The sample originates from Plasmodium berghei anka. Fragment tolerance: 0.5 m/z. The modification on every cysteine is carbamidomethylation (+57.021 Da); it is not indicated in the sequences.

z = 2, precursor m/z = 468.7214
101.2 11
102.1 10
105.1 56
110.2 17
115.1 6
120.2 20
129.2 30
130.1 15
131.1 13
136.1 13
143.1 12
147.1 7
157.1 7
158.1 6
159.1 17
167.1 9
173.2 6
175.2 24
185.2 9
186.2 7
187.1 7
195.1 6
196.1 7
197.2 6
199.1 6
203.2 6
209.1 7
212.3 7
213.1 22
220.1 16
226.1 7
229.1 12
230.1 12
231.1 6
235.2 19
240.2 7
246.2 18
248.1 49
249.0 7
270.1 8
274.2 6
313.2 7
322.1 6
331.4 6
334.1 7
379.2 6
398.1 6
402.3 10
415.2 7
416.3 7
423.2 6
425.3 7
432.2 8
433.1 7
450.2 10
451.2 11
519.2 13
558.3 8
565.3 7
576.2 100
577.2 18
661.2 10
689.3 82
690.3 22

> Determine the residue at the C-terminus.
R (arginine).

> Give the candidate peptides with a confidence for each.
SCIGSWAR
Probability: 99%
Next best: none in contention

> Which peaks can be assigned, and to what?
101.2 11 ?
102.1 10 ?
105.1 56 ?
110.2 17 ?
115.1 6 ?
120.2 20 ?
129.2 30 ?
130.1 15 ?
131.1 13 ?
136.1 13 ?
143.1 12 ?
147.1 7 ?
157.1 7 y1-H2O
158.1 6 ?
159.1 17 imm. W
167.1 9 ?
173.2 6 ?
175.2 24 y1
185.2 9 ?
186.2 7 ?
187.1 7 ?
195.1 6 ?
196.1 7 ?
197.2 6 ?
199.1 6 ?
203.2 6 ?
209.1 7 ?
212.3 7 ?
213.1 22 ?
220.1 16 a2
226.1 7 ?
229.1 12 y2-NH3
230.1 12 b2-H2O
231.1 6 ?
235.2 19 ?
240.2 7 ?
246.2 18 y2
248.1 49 b2
249.0 7 ?
270.1 8 ?
274.2 6 ?
313.2 7 ?
322.1 6 ?
331.4 6 ?
334.1 7 ?
379.2 6 ?
398.1 6 ?
402.3 10 ?
415.2 7 y3-NH3
416.3 7 ?
423.2 6 ?
425.3 7 ?
432.2 8 y3
433.1 7 ?
450.2 10 ?
451.2 11 ?
519.2 13 y4
558.3 8 y5-H2O
565.3 7 ?
576.2 100 y5
577.2 18 y5 isotope
661.2 10 ?
689.3 82 y6
690.3 22 y6 isotope

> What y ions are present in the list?
y1, y2, y3, y4, y5 and y6.